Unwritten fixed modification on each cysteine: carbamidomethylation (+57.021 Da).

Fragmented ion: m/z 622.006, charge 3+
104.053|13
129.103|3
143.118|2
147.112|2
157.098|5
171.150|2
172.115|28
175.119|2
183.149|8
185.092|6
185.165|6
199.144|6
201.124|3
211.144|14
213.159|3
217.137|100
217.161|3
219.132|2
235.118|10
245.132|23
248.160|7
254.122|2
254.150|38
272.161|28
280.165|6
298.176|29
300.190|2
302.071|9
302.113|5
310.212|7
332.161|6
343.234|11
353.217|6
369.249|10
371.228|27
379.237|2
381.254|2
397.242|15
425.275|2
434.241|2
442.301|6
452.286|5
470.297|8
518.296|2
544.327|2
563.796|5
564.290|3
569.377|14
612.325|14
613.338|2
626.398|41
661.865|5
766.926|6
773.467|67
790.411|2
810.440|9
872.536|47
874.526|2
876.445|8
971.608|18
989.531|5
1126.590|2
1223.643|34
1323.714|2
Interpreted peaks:
m/z 147.112: y1
m/z 248.160: y2
m/z 434.241: y3
m/z 876.445: y7
m/z 989.531: y8
m/z 1126.590: y9
m/z 563.796: y9++
m/z 1223.643: y10
m/z 612.325: y10++
m/z 661.865: y11++
m/z 766.926: y13++
m/z 810.440: y14++
m/z 245.132: b2
m/z 332.161: b3
m/z 129.103: y1-H2O
m/z 217.137: a2
m/z 280.165: ISP-H2O internal
m/z 298.176: ISP internal
m/z 310.212: PIV internal
m/z 397.242: SPIV internal
m/z 544.327: PIVPH internal
m/z 104.053: Imm-M
Best match: MISPIVPHIAEELWTK 99%
Modifications: none | Chemical formula: C87H138N20O23S | Calculated mass: 1862.9964 Da | Matched intensity: 40% | Cleavages seen: 10 of 15 | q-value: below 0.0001 | Observed mass: 1862.996 Da

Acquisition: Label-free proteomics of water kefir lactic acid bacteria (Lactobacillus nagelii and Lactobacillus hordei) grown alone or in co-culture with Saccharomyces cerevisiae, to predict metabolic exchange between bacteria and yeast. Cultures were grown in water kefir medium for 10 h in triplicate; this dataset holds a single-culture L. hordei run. Sample conditions: organism: Liquorilactobacillus hordei; strain: TMW 1.1822; material: whole culture cells; treatment: none (single culture); time: 10 hour; medium: water kefir medium. The digesting enzyme was trypsin. Instrument used: Q Exactive HF. Fragmentation used: HCD.